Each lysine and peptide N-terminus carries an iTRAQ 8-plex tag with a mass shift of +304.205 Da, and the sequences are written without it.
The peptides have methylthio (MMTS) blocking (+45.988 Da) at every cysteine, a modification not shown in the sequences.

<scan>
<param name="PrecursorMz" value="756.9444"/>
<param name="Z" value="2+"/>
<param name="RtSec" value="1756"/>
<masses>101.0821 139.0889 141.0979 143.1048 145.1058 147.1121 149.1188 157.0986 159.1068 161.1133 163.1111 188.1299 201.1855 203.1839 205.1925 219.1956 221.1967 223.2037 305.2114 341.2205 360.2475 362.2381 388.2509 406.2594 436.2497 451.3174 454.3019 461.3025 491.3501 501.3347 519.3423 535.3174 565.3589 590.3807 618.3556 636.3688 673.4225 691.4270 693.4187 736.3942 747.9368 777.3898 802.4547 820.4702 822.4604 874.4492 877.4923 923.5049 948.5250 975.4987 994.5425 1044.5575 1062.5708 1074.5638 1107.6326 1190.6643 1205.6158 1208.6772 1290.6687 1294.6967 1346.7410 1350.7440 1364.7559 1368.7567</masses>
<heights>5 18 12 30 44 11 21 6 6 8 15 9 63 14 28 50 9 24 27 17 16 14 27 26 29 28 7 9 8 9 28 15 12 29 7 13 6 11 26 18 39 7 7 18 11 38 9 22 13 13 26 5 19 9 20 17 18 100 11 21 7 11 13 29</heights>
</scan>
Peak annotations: y1 = 451.3174; y2 = 565.3589; y4 = 693.4187; y5 = 822.4604; y6 = 923.5049; y7 = 994.5425; y8 = 1107.6326; b1 = 406.2594; b2 = 519.3423; b3 = 590.3807; b4 = 691.4270; b5 = 820.4702; b6 = 877.4923; b7 = 948.5250; b8 = 1062.5708; b2-H2O = 501.3347; b4-H2O = 673.4225; b5-H2O = 802.4547; b8-H2O = 1044.5575; a2 = 491.3501; p-H2O++ = 747.9368; cleaved tag = 305.2114
Putative IDs: {"TLATEGANK": "99%"}
Modifications: only the fixed ones | Molecular formula: C51[13C]14H113N17[15N]2O21 | Monoisotopic mass: 1511.8769 Da | Mass error: -1.7 ppm | Matched intensity: 32% | Bond coverage: 8 of 8 | Observed mass: 1511.874 Da | Order taken from the database: none

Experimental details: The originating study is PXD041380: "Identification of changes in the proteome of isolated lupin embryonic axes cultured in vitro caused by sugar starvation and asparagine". Species in the dataset: Lupinus albus and Lupinus mutabilis. The sample: material: embryonic axes; time: 96 h in vitro culture; medium: Heller medium. The sample was digested using trypsin. Instrument used: Q Exactive.